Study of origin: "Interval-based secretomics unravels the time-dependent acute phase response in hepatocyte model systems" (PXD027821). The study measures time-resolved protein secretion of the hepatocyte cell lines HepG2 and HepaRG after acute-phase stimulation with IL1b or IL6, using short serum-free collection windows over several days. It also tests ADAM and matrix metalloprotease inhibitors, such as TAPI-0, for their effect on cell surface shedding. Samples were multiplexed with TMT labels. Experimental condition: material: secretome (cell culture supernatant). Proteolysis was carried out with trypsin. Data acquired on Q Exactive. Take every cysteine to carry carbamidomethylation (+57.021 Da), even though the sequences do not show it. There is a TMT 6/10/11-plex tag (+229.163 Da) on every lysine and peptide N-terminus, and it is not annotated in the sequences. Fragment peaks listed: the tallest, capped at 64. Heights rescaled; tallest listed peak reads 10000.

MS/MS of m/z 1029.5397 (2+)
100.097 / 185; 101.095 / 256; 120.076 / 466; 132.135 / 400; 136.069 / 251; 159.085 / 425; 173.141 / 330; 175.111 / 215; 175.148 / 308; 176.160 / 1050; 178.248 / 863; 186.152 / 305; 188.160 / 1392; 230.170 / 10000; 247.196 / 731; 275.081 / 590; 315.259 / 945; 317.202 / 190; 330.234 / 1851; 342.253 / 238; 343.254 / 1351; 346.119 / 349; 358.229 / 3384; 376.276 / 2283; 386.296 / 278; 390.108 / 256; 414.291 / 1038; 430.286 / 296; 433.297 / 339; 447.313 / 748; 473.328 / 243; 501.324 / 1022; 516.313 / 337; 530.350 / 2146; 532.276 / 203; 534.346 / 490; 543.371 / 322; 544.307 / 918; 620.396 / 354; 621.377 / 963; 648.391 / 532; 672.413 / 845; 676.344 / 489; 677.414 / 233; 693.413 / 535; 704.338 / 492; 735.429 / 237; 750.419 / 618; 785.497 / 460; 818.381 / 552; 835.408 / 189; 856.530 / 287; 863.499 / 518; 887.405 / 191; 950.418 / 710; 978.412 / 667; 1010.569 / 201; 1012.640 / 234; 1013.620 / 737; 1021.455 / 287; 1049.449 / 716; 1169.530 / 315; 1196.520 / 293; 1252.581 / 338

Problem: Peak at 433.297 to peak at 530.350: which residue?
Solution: The separation is 97.053, consistent with proline (P) at residue mass 97.053.

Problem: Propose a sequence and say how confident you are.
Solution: IASFSQNCDIYPGK - 99%

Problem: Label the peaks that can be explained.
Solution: 376.276 -> y(1) +K | 433.297 -> y(2) +G | 530.350 -> y(3) +P | 693.413 -> y(4) +Y | 343.254 -> b(1) +I | 414.291 -> b(2) +A | 501.324 -> b(3) +S | 648.391 -> b(4) +F | 735.429 -> b(5) +S | 1252.581 -> b(9) | 532.276 -> y(7)-H2O++ | 315.259 -> a(1) | 386.296 -> a(2) | 473.328 -> a(3) | 620.396 -> a(4) | 390.108 -> int. NCD | 230.170 -> tag ion

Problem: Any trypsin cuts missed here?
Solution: There are none.

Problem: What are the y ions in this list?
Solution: y1, y2, y3 and y4.